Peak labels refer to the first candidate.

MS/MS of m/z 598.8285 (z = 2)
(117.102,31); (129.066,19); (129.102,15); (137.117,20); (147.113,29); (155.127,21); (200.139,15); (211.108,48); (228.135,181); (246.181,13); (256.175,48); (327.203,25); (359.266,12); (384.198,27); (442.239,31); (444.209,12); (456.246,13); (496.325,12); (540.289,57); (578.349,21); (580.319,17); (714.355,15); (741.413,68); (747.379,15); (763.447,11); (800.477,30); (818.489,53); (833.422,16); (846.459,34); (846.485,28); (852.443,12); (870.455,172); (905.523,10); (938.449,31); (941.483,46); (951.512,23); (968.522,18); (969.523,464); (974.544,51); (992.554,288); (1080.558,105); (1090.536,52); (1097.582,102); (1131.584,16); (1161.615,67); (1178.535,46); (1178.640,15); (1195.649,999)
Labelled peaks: 137.12 -> y1-H2O; 155.13 -> y1; 200.14 -> a2; 211.11 -> b2-NH3; 228.14 -> b2; 256.18 -> y2; 327.20 -> b3; 442.24 -> y4; 456.25 -> b4; 540.29 -> y9-H2O^2+; 578.35 -> y5; 741.41 -> y6; 852.44 -> y7-H2O; 870.46 -> y7; 941.48 -> b8; 951.51 -> y8-H2O; 969.52 -> y8; 1080.56 -> y9-NH3; 1097.58 -> y9
Proposed sequence: VQVEYK[+8.0142]GETK[+8.0142], probability 99%
Mods: a heavy SILAC label on K6 and a heavy SILAC label on K10 | Formula: C40[13C]12H85N9[15N]4O18 | Theoretical neutral mass: 1195.6420 Da | Intensity explained: 43% | Backbone bonds with an ion: 8 of 9 | Observed mass: 1195.642 Da | Order not fixed by the main ion series: G7-E8

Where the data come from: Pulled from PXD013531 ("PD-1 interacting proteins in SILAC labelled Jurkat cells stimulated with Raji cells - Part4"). Taxonomy: Homo sapiens. The sample: strain: Jurkat T cells with heavy-labelled Raji B cells; material: PD-1-OST affinity-purified complexes from cell lysate; extract: Strep-Tactin affinity purification. Protein cleavage by trypsin. The spectra were recorded on Orbitrap Fusion Lumos. The peak lists were processed by MaxQuant, which moves fragments of known charge to their 1+ m/z.